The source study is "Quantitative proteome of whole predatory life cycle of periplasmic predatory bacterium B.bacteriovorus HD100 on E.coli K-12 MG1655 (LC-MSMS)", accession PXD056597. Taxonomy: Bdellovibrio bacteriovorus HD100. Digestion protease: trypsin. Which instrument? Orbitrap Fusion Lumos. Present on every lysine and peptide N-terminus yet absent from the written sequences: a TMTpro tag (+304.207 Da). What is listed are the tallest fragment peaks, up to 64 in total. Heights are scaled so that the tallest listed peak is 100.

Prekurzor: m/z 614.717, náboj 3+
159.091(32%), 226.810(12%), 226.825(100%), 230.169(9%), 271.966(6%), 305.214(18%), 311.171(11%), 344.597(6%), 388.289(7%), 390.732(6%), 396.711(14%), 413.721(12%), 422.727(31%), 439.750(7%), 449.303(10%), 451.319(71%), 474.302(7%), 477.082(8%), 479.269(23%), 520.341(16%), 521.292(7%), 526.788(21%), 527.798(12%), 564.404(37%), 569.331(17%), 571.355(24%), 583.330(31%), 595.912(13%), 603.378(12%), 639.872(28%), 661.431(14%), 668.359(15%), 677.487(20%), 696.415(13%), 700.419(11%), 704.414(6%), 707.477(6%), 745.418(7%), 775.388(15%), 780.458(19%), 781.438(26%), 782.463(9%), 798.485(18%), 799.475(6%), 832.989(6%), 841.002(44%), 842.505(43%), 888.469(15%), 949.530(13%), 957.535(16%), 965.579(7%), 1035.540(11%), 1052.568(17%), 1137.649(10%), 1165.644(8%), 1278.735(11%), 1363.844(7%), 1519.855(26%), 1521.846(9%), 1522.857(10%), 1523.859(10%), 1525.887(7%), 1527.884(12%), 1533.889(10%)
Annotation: 451.319 y1, 564.404 y2, 677.487 y3, 661.431 y8²⁺, 521.292 b2, 396.711 b4²⁺, 1052.568 b6, 526.788 b6²⁺, 1165.644 b7, 583.330 b7²⁺, 1278.735 b8, 639.872 b8²⁺, 696.415 b9²⁺, 775.388 b4-NH3, 888.469 b5-NH3, 1035.540 b6-NH3, 305.214 intact tag
Rank 1: TDRDLFILLK (high, 99%)
Mods: only the fixed ones; Formula: C73[13C]14H146N16[15N]4O22; Theoretical neutral mass: 1841.1272 Da; Explained intensity: 32%; Bonds covered: 6 of 9; Protein: Putative cAMP-dependent protein kinase (Bd1502, Q6MMX0); Protein's organism: Bdellovibrio bacteriovorus; Measured neutral mass: 1841.129 Da; Residues whose order the peaks leave open: T1-D2, R3-D4, L5-F6